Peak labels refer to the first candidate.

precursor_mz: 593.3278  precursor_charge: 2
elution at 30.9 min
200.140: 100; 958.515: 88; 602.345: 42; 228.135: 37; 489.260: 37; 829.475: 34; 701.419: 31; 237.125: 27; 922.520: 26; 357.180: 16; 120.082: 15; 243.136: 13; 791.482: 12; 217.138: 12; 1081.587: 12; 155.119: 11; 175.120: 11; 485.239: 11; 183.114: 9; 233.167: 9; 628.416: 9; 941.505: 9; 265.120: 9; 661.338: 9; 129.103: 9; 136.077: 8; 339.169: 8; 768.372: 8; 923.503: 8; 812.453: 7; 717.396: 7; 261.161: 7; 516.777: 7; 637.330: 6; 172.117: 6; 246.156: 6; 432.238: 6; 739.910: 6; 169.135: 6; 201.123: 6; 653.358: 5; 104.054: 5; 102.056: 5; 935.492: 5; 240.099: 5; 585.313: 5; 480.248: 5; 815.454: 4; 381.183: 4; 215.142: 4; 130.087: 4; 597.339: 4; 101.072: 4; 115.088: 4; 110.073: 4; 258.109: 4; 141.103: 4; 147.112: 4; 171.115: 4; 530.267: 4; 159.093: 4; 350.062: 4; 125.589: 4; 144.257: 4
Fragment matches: 101.072 immonium Q, 102.056 immonium E, 159.093 immonium W, 171.115 int IG, 175.120 y1, 200.140 a2, 215.142 int IE-28, 228.135 b2, 240.099 int EQ-18, 243.136 int IE, 246.156 y2, 258.109 int EQ, 339.169 b3-18, 357.180 b3, 432.238 y3, 485.239 b4, 489.260 y4, 585.313 y5-17, 602.345 y5, 701.419 y6, 812.453 y7-17, 829.475 y7, 958.515 y8
Peptide: NIEQVIGWAR
Probability: 99%
Modified residues: none
Calculated monoisotopic mass: 1184.6302 Da
Precursor mass error: +9.1 ppm
Share of listed intensity explained: 60%
Cleavages seen: 8 of 9
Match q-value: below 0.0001
Protein match: PF07287 protein (DEACI_3790, A0A8S0Y4W7)
Measured neutral mass: 1184.641 Da
Order not shown by the fragments: N1-I2

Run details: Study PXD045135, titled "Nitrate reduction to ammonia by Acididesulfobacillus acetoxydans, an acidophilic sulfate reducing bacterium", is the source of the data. The sample was obtained from Acididesulfobacillus acetoxydans. The sample: strain: DSM 29876; material: cells; medium: anoxic basal medium with glycerol and yeast extract; time: mid-exponential phase; treatment: nitrate as electron acceptor (20 mM nitrate). Protease: trypsin. Fragmentation was carried out by HCD, with Orbitrap Exploris 480 as the instrument.